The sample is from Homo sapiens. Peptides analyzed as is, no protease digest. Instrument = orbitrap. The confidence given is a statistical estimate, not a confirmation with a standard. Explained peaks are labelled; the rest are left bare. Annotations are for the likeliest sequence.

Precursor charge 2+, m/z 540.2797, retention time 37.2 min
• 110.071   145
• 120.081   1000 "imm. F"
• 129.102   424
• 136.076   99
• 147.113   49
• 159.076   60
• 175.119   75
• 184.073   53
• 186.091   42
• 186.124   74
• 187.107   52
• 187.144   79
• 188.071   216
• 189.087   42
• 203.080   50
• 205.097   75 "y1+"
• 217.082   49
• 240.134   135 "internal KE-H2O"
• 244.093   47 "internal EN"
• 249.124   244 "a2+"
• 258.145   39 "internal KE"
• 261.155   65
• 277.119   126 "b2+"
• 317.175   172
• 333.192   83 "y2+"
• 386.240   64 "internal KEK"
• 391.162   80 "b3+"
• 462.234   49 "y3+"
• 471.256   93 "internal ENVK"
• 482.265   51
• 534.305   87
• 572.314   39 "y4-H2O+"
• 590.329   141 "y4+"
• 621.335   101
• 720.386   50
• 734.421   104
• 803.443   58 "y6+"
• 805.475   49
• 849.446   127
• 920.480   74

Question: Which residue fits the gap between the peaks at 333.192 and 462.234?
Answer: Observed 129.042, residue mass 129.043, matched to glutamate (E).

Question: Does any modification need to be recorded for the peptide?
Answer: No, nothing to report.

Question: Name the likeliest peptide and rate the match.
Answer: FENVKEKW
Confidence: confident, 99%

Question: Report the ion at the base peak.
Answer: The m/z 120.081 peak is imm. F, meaning the immonium ion of phenylalanine.

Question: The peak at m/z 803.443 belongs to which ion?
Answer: m/z 803.443 corresponds to y6+, i.e. the last 6 residues (NVKEKW), charge 1+.

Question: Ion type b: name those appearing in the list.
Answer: b2 and b3.